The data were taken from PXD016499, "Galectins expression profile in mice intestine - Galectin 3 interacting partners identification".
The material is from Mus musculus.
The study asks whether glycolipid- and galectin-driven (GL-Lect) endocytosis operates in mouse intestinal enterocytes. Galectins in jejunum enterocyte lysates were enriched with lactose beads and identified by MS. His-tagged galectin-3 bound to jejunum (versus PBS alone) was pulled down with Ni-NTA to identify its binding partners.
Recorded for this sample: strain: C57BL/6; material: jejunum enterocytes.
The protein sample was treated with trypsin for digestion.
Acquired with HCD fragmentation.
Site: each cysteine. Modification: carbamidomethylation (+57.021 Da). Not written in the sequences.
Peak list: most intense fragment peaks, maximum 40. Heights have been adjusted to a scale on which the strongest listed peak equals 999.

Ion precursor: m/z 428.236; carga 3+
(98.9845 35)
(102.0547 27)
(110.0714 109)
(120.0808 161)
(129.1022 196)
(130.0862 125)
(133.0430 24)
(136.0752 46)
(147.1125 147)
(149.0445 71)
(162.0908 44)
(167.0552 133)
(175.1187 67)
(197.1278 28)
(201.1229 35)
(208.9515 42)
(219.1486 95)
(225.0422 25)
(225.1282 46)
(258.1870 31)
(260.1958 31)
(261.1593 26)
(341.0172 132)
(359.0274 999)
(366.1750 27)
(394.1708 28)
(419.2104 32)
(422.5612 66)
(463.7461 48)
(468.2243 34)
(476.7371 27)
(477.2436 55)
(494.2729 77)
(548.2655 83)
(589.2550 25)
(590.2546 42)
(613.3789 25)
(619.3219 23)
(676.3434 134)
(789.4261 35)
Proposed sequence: KEVHLGACGALK 0.99
Calculated monoisotopic mass: 1281.6863 Da; Intensity explained: 34%; Bonds covered: 7 of 11; Measured neutral mass: 1281.686 Da; Order not shown by the fragments: K1-V3, A7-G9
Peak identities:
* 147.1125 = y1
* 260.1958 = y2
* 619.3219 = y6
* 676.3434 = y7
* 789.4261 = y8
* 463.7461 = y9++
* 494.2729 = b4
* 476.7371 = b9++
* 129.1022 = y1-H2O
* 130.0862 = y1-NH3
* 477.2436 = b4-NH3
* 468.2243 = b9-NH3++
* 422.5612 = precursor-NH3+++
* 366.1750 = EVH internal
* 102.0547 = Imm-E
* 110.0714 = Imm-H
* 133.0430 = Imm-C(cam)